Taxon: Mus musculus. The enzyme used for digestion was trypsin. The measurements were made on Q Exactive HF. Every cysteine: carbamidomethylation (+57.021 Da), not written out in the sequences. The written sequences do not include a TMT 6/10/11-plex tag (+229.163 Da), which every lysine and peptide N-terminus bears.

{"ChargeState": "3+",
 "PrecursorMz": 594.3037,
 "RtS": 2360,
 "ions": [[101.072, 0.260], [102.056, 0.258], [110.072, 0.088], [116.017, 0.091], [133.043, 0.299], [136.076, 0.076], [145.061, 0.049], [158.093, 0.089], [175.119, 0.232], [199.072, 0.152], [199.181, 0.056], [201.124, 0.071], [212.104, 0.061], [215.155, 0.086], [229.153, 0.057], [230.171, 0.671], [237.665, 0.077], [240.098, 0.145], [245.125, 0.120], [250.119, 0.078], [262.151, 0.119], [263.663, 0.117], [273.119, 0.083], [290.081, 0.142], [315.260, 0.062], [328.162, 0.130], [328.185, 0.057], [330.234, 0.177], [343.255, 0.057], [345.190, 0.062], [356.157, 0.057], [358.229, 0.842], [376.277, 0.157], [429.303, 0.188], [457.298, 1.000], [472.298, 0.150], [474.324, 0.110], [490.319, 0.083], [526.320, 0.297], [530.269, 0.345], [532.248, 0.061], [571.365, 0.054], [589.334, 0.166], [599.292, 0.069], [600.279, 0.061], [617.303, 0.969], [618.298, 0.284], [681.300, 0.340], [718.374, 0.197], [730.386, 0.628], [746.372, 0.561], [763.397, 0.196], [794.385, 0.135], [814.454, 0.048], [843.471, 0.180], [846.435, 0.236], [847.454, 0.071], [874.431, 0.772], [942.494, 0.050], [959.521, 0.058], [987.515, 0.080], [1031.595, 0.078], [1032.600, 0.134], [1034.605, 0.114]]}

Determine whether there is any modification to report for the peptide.
The answer is yes: oxidation on M11.

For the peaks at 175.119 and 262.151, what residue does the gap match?
Spacing 87.032 -> serine (S), residue mass 87.032.

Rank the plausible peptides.
QVCEQLISGQM(ox)SR, high

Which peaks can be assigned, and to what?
[(101.072, "immonium Q"), (102.056, "immonium E"), (133.043, "immonium C(cam)"), (158.093, "y1-NH3"), (175.119, "y1"), (230.171, "cleaved tag"), (245.125, "y2-NH3"), (262.151, "y2"), (273.119, "int SGQ"), (330.234, "a1"), (345.190, "y3-CH4SO"), (358.229, "b1"), (429.303, "a2"), (457.298, "b2"), (530.269, "y5-CH4SO"), (589.334, "a3"), (617.303, "y6-CH4SO"), (681.300, "y6"), (718.374, "a4"), (730.386, "y7-CH4SO"), (746.372, "b4"), (794.385, "y7"), (843.471, "y8-CH4SO"), (846.435, "a5"), (874.431, "b5"), (959.521, "a6"), (987.515, "b6")]

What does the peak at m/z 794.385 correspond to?
The signal at m/z 794.385 corresponds to y7, namely the last 7 residues (ISGQMSR), charge 1+.

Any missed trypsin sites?
There are none.

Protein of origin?
Collagen alpha-1(XII) chain (Col12a1, Q60847), residues 2912 to 2924.